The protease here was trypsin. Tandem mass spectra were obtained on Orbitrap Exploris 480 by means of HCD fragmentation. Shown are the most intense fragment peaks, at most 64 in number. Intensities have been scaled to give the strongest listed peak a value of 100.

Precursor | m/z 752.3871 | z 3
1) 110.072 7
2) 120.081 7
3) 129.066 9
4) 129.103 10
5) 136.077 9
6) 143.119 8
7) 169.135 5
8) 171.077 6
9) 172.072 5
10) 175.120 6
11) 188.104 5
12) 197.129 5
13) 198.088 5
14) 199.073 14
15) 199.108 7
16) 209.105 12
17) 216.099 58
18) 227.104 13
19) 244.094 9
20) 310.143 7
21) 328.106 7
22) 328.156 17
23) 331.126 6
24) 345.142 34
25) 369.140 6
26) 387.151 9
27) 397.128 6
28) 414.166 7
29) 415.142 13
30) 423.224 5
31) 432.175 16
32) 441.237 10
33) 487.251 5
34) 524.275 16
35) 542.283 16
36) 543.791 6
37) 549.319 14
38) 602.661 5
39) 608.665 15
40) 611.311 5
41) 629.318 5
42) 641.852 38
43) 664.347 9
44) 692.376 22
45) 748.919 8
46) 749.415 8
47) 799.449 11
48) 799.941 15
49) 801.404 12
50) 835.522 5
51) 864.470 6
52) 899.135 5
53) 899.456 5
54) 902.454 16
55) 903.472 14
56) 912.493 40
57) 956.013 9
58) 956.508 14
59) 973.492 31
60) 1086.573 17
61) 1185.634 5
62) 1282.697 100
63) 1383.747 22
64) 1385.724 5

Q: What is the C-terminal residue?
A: R (arginine).

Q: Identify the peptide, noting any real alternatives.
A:
1) TNESPETLTPVIATHDFQVR (confidence 99%)

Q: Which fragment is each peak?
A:
H immonium	110.072
F immonium	120.081
PV-CO internal	169.135
y1	175.120
a2	188.104
PV internal	197.129
b2-H2O	198.088
b2-NH3	199.073
TP internal	199.108
b2	216.099
PE internal	227.104
NE internal	244.094
NES internal	331.126
b3	345.142
b4-H2O	414.166
b4	432.175
PETL internal	441.237
y8^2	487.251
PETLT internal	542.283
y9^2	543.791
y4	549.319
y11^2	641.852
y5	664.347
y12^2	692.376
y13^2	748.919
y13^2 13C	749.415
y14^2	799.449
y6	801.404
y7	902.454
y16^2	912.493
y17^2	956.013
y17^2 13C	956.508
y8	973.492
y9	1086.573
y10	1185.634
y11	1282.697
y12	1383.747

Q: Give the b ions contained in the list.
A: b2, b3 and b4.

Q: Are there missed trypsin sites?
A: It has none.